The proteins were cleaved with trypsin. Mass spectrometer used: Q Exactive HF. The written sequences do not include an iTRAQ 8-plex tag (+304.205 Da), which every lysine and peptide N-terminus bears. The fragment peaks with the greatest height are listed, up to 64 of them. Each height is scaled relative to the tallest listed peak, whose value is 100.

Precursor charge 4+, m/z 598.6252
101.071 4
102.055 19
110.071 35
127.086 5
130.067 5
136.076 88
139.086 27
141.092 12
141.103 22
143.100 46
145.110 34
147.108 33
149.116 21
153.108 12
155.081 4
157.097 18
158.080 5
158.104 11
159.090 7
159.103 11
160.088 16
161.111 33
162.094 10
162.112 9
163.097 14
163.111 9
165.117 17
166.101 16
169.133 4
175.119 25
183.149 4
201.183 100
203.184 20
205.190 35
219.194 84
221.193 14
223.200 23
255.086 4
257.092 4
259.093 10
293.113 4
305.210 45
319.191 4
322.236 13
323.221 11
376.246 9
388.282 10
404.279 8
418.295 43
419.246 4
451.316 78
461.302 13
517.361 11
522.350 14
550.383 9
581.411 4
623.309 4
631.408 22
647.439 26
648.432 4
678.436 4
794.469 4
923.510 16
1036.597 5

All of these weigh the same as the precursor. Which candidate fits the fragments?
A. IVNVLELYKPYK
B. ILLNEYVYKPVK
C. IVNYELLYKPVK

Choice C (IVNYELLYKPVK).

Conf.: high, 99%
Annotated peaks:
- imm(E), 102.055
- imm(Y), 136.076
- cleaved tag, 305.210
- b1, 418.295
- y1, 451.316
- b2, 517.361
- y2, 550.383
- b3, 631.408
- y3, 647.439
- y6(2+), 678.436
- b4, 794.469
- b5, 923.510
- b6, 1036.597